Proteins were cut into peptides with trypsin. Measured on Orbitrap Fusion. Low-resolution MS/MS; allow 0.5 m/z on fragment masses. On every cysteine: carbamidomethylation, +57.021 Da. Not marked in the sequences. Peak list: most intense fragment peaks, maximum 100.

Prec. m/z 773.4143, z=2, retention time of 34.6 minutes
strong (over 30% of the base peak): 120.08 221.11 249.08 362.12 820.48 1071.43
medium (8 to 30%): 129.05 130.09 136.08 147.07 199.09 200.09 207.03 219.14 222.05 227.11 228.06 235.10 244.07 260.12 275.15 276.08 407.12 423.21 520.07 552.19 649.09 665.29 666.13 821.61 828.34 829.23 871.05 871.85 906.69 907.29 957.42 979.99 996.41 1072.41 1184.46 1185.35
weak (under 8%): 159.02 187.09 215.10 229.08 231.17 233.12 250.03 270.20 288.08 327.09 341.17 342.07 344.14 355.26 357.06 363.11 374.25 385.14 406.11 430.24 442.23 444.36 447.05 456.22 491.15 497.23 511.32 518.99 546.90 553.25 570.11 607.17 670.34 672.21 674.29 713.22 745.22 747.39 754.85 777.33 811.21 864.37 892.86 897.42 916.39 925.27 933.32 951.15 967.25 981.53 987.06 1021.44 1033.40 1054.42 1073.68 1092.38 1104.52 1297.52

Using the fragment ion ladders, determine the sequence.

Charge 2+ and m/z 773.4143 put the neutral mass of the precursor at 1544.814 Da.

y ions read from the C-terminal end; the starting point is water plus a proton (19.018):
y1 147.07: +128.05 = K/Q
y2 260.12: +113.05 = L/I
y3 423.21: +163.09 = Y
y4 552.19: +128.98 = E
y5 665.29: +113.10 = L/I
y6 828.34: +163.05 = Y
y7 957.42: +129.08 = E
y8 1071.43: +114.01 = N
y9 1184.46: +113.03 = L/I
From the final y ion to the full peptide (MH+): 361.36 = an unassigned stretch

b ions: N-terminus first, starting mass one proton (1.007):
b2 249.08: +248.07 = a gap that may be F + T, or M(+15.99) + T (this step gives no order)
b3 362.12: +113.04 = L/I

Putting the steps together: <248.07>LLNEYLEYL(K/Q). This is not a full sequence. I and L are not distinguished.

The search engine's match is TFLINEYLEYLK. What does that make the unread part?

TF weighs 248.116, for the gap of 248.07.
The whole peptide comes to 1544.813 Da, against 1544.814 measured.

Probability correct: 99%
Assigned peaks: {"y1": 147.07, "y2": 260.12, "y3": 423.21, "y4": 552.19, "y5": 665.29, "y6": 828.34, "y7": 957.42, "y8": 1071.43, "y9": 1184.46, "b2": 249.08, "b3": 362.12, "y1-H2O": 129.05, "y8-NH3": 1054.42, "b2-H2O": 231.17, "b3-H2O": 344.14, "b7-NH3": 864.37, "a2": 221.11, "imm F": 120.08, "imm Y": 136.08, "b3 isotope": 363.11, "y8 isotope": 1072.41, "y9 isotope": 1185.35}